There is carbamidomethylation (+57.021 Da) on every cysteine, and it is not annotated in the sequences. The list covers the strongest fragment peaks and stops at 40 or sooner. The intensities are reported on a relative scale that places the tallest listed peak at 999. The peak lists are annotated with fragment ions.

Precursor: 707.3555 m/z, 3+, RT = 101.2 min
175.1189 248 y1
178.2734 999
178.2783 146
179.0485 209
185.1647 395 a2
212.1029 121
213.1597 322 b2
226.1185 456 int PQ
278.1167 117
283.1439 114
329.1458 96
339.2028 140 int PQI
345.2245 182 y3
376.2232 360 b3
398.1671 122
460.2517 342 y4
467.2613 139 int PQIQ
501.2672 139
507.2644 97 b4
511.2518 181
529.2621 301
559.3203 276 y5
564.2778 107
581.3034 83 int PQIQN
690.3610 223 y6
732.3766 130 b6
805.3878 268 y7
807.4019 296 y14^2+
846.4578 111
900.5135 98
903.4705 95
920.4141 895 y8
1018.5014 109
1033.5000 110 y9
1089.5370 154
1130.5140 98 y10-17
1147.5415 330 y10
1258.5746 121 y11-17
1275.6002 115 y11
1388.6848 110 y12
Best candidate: VIYMPQIQNLDDMVDAVR
Confidence in the match: 0.99
Modifications: none
Calculated mass: 2119.0442 Da
Precursor mass error: +0.2 ppm
Explained intensity: 64%
Bond coverage: 14 of 17
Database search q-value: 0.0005
Measured neutral mass: 2119.045 Da
Order not shown by the fragments: V1-I2, P5-Q6, A16-V17

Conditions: The sample was obtained from Saccharomyces cerevisiae. Crosslinking mass spectrometry was used to check the 3D organisation of the phosphorylated MCM2-7 double hexamer bound to Sld3-Sld7, especially the flexible Sld3/7 regions, in support of cryo-EM models. A single BS3-crosslinked preparation was digested and fractionated by size exclusion chromatography, and each fraction was analysed by LC-MS/MS, with some fractions injected twice. Sample conditions: run type: fraction series; material: purified MCM2-7 double hexamer-Sld3/Sld7 protein complex; treatment: BS3 crosslinking; dose: 5 mM BS3; extract: tryptic peptides, size exclusion enriched crosslinked peptides; fraction: SEC fraction 9. Digestion of the proteins employed trypsin. Source instrument: Orbitrap Fusion Lumos.